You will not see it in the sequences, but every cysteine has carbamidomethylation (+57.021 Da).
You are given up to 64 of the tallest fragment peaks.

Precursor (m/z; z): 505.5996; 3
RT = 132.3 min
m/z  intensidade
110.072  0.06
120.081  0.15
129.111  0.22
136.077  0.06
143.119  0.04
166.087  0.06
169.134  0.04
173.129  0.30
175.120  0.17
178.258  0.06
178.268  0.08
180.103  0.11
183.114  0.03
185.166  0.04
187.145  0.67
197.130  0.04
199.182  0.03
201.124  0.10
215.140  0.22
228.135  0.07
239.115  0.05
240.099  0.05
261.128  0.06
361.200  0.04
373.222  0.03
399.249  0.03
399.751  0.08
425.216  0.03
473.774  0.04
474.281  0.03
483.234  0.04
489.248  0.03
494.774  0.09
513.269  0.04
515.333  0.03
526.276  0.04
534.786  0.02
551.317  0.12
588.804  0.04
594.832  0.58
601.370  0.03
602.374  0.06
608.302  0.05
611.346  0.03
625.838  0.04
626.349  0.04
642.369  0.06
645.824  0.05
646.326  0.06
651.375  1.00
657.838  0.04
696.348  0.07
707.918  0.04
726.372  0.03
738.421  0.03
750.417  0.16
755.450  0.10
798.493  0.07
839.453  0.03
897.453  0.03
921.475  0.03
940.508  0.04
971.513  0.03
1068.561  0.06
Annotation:
y1+	175.12
y2+	361.20
y3+	474.28
y4+	611.35
y5+	726.37
y6+	839.45
y7+	940.51
y8+	1068.56
y8++	534.79
y9++	608.30
y10++	657.84
b2+	201.12
y8-NH3++	526.28
y10-CH4SO++	625.84
b2-H2O+	183.11
a2+	173.13
Imm-H	110.07
Top candidate: SIVM(+15.99)QTLDHLWR
Assignment confidence: almost certain
Competing matches: -
PTMs: oxidation on M4 | Chemical formula: C67H107N19O19S | Calculated monoisotopic mass: 1513.7711 Da | Precursor error: +3.8 ppm | Share of listed intensity explained: 18% | Bonds covered: 10 of 11 | Residues the ladder does not order: S1-I2

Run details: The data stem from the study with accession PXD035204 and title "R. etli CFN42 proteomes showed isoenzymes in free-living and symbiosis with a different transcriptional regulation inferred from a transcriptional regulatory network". The sample was taken from Rhizobium etli CFN 42. The enzyme used for digestion was trypsin. Spectra from LTQ, fragmentation method HCD.